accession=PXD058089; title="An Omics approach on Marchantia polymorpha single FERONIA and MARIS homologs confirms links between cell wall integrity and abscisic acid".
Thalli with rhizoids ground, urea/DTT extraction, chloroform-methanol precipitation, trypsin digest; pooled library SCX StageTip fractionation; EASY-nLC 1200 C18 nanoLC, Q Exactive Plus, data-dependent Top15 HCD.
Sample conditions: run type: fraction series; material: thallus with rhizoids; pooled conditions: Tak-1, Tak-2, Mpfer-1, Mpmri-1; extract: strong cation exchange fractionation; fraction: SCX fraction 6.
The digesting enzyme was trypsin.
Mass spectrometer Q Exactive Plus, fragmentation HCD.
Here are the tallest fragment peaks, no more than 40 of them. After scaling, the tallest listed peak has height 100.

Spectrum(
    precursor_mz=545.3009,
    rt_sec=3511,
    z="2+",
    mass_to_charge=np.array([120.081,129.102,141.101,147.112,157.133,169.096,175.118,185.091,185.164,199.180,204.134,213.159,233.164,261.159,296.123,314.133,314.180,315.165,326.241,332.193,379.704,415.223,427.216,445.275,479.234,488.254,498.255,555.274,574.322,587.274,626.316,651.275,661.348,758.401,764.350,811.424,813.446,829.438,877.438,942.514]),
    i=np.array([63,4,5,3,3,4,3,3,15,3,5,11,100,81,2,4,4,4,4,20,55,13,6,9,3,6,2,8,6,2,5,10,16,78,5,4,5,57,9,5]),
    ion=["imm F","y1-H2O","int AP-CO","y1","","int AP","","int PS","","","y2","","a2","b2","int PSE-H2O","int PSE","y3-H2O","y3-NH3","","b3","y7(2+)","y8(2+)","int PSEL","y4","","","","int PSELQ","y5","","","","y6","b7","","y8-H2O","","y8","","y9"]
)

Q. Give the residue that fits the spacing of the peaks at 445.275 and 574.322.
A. The spacing of 129.047 matches glutamate (E), whose residue mass is 129.043.

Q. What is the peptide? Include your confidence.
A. FLAPSELQGK, 0.99

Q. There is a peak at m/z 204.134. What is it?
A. The peak at m/z 204.134 is y2: the last 2 residues (GK), charge 1+.